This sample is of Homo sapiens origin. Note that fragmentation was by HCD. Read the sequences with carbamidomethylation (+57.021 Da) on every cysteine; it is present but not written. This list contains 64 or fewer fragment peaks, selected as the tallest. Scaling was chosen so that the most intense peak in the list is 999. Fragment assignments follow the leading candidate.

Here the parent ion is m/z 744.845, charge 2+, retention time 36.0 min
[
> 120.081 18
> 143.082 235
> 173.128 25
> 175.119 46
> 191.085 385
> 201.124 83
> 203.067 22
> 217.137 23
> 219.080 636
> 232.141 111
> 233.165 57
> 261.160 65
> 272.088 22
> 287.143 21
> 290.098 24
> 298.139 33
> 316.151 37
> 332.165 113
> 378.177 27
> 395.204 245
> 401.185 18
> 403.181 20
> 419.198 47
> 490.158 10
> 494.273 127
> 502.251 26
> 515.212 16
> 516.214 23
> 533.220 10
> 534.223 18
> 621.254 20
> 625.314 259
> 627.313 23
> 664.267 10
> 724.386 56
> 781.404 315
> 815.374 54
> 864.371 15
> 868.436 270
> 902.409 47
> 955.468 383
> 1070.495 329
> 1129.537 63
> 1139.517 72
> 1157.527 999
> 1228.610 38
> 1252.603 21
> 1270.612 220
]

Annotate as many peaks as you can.
175.119 -> y1 +R, 232.141 -> y2 +G, 395.204 -> y3 +Y, 494.273 -> y4 +V, 625.314 -> y5 +M, 724.386 -> y6 +V, 781.404 -> y7 +G, 868.436 -> y8 +S, 955.468 -> y9 +S, 1070.495 -> y10 +D, 1157.527 -> y11 +S, 1270.612 -> y12 +I, 219.080 -> b2 +SM, 332.165 -> b3 +I, 419.198 -> b4 +S, 534.223 -> b5 +D, 621.254 -> b6 +S, 864.371 -> b9 +SGV, 378.177 -> y3-NH3, 1139.517 -> y11-H2O, 1252.603 -> y12-H2O, 401.185 -> b4-H2O, 516.214 -> b5-H2O, 191.085 -> a2, 173.128 -> IS-CO internal, 201.124 -> IS internal, 203.067 -> SD internal, 272.088 -> SDS-H2O internal, 290.098 -> SDS internal, 298.139 -> ISD-H2O internal, 316.151 -> ISD internal, 403.181 -> ISDS internal

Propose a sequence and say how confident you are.
SMISDSSGVMVYGR, 0.99

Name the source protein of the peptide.
Dystrobrevin alpha (DTNA, Q9Y4J8), residues 153 to 166.